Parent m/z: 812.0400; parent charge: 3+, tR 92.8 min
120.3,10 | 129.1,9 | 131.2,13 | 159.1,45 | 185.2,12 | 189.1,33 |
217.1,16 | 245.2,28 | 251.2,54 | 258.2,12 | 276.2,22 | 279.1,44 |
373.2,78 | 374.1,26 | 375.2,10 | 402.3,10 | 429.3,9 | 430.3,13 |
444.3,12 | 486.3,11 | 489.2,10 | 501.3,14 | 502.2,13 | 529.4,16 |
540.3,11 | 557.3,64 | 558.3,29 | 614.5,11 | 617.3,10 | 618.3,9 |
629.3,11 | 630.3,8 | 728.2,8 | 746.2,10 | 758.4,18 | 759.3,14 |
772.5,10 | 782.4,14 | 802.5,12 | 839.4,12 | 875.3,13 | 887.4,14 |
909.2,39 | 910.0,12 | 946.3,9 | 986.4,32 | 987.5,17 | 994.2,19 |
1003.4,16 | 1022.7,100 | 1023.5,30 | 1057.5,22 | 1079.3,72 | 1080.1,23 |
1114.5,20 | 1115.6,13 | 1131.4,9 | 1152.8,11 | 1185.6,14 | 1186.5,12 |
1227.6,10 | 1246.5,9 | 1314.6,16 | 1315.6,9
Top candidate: LAPFQPQGFAGAEEDEDEQVSAV
Chance of being right: 99%
Modifications: none; Chemical formula: C106H156N26O40; Monoisotopic mass: 2433.0972 Da; Bonds covered: 12 of 22; From protein: Rap guanine nucleotide exchange factor 2 (Rapgef2, Q8CHG7); Residues: 1474-1496; Order not shown by the fragments: L1-A2, P3-F4, P6-Q7, E14-V20, A22-V23
Peaks accounted for:
* 557.3 = b5+
* 279.1 = b5++
* 189.1 = y2+
* 986.4 = b9+
* 558.3 = b5+ 13C
* 1057.5 = b10+
* 276.2 = y3+
* 1114.5 = b11+
* 987.5 = b9+ 13C
* 1314.6 = b13+
* 782.4 = b7+
* 1185.6 = b12+
* 1115.6 = b11+ 13C
* 839.4 = b8+
* 1186.5 = b12+ 13C
* 185.2 = b2+
* 540.3 = b5-NH3+
* 1315.6 = b13+ 13C
* 429.3 = b4+

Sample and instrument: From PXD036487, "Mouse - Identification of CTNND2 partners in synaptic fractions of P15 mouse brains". Biological source: Mus musculus. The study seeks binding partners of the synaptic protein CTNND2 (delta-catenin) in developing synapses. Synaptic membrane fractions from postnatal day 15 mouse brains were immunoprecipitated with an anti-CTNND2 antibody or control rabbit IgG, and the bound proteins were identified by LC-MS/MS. Brain subcellular fractionation gave CHAPS-solubilised synaptic membranes; co-IP used anti-CTNND2 or IgG cross-linked to protein G magnetic beads; on-bead trypsin/LysC digestion; C18 StageTip desalting; LC-MS/MS on an Orbitrap Fusion. Sample conditions: strain: Swiss; material: brain synaptic membrane fraction; time: postnatal day 15. Proteins were proteolysed with trypsin. Mass spectrometer: Orbitrap Fusion. Fragmentation method: HCD. Fragment m/z values are accurate only to about 0.5.